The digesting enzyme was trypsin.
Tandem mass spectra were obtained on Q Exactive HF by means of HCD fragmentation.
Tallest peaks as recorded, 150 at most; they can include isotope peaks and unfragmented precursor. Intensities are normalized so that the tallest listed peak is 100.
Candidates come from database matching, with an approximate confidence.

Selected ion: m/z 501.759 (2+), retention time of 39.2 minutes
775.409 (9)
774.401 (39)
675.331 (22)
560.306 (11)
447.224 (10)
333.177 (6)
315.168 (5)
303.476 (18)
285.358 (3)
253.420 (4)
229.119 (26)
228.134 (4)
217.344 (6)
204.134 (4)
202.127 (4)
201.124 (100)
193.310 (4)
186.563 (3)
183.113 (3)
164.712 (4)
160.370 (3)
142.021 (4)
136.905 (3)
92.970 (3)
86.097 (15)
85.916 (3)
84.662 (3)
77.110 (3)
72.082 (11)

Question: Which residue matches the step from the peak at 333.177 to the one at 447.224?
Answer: The residue mass of asparagine (N) is 114.043, which matches the gap of 114.047.

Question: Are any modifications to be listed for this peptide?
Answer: No reportable modification.

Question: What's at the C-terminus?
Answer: It is lysine (K).

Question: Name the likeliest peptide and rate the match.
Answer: DIVDLNEGK
Match confidence: 99%

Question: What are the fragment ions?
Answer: y2 +GK at 204.134 | y3 +E at 333.177 | y4 +N at 447.224 | y5 +L at 560.306 | y6 +D at 675.331 | y7 +V at 774.401 | b2 +DI at 229.119 | y3-H2O at 315.168 | a2 at 201.124 | int. LN at 228.134 | immonium V at 72.082 | immonium L/I at 86.097 | a2 13C at 202.127 | y7 13C at 775.409

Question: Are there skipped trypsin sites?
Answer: No missed cleavages.

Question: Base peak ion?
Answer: The peak at m/z 201.124 is assigned to a2, which represents the first 2 residues (DI), charge 1+, minus CO.